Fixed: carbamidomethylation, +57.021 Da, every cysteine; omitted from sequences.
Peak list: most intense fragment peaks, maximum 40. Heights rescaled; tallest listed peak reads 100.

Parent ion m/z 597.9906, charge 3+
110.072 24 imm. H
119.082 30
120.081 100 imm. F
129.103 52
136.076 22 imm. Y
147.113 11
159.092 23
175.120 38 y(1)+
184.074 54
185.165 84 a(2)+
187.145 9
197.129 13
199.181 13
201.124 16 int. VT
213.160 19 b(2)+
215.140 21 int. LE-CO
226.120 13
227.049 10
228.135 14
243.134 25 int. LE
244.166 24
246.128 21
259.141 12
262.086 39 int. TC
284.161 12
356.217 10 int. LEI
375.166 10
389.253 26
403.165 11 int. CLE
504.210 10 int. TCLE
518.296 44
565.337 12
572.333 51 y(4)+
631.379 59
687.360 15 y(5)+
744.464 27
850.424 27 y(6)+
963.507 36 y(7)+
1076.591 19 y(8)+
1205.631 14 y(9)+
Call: IVTCLEILYDHFLR (90%)
Molecular formula: C83H130N20O22S
Calculated monoisotopic mass: 1790.9389 Da
Bonds covered: 8 of 13
Protein's organism: Neurospora crassa

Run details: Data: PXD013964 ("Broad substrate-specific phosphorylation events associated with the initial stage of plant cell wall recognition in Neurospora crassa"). In terms of species, the sample is from Neurospora crassa. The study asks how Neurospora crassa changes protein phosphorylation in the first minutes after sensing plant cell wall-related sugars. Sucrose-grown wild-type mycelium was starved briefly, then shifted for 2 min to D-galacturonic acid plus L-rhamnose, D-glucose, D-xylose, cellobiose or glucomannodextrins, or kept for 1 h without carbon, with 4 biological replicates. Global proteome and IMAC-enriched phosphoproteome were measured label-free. Conditions of this sample: strain: FGSC 2489; genotype: wild type; medium: Vogel's salts, pre-grown on 2% sucrose; treatment: D-xylose; dose: 2 mM; time: 2 minute. The protein sample was treated with trypsin for digestion. Instrument of acquisition: Q Exactive.